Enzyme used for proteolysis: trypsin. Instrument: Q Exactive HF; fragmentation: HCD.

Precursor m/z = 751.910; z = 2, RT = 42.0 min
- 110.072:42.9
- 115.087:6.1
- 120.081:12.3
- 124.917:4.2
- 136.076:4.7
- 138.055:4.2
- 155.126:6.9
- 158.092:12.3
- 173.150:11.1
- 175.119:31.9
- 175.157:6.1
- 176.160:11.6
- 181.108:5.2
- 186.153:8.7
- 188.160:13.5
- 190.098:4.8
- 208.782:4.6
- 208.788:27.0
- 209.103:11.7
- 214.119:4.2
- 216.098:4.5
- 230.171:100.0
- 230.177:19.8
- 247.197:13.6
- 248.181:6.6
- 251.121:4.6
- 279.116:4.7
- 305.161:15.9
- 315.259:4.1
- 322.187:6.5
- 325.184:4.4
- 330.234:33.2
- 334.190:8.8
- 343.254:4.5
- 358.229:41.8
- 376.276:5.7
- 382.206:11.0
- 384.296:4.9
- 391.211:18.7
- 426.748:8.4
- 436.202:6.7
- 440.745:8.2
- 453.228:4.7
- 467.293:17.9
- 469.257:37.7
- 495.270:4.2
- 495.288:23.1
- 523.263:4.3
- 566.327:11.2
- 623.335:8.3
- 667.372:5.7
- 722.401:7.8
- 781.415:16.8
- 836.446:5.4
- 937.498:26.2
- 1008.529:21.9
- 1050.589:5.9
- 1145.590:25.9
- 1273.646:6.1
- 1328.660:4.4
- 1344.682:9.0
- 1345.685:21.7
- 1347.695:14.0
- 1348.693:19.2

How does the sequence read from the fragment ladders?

The precursor, m/z 751.910 with charge state 2+, has neutral mass 1501.805 Da.

The y series goes from the C-terminus, and its starting value is water plus a proton (19.018):
y1 175.119: +156.101 = R
y2 322.187: +147.068 = F
y3 453.228: +131.041 = M
y5 623.335: +170.107 = possibly A + V, or G + L/I
y6 722.401: +99.066 = V
y7 836.446: +114.045 = N
y9 1008.529: +172.083 = possibly A + T
y10 1145.590: +137.061 = H
Difference between MH+ and the last y ion: 357.22 = Q with the terminal +229.16

The b ladder begins at 1.007 (a proton) and is read from the N-terminus:
b1 358.229: +357.222 = Q with the terminal +229.16
b2 495.288: +137.059 = H
b3 566.327: +71.039 = A
b4 667.372: +101.045 = T
b5 781.415: +114.043 = N
b(n) 937.498: +156.083 = possibly R, or G + V
b(n) 1050.589: +113.091 = L/I
Last b ion to MH+ minus water: 434.21 = an unresolved gap

The complement of y 623.335 lies 57.01 from b 937.498: G

[TMT6plex]-QHATNVGIMFR, calculated mass 1501.803 Da, is the peptide that was matched. The mass differences alone cannot distinguish L from I.

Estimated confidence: 0.99
Fragment matches:
  110.072 immonium H
  120.081 immonium F
  158.092 y1-17
  175.119 y1
  181.108 internal HA-28
  209.103 internal HA
  214.119 internal NV
  216.098 internal TN
  230.171 cleaved tag
  251.121 internal MF-28
  279.116 internal MF
  305.161 y2-17
  322.187 y2
  330.234 a1
  358.229 b1
  382.206 b5-18^2
  391.211 b5^2
  436.202 y3-17
  440.745 b6^2
  453.228 y3
  467.293 a2
  469.257 b7^2
  495.288 b2
  566.327 b3
  623.335 y5
  667.372 b4
  722.401 y6
  781.415 b5
  836.446 y7
  937.498 b7
  1008.529 y9
  1050.589 b8
  1145.590 y10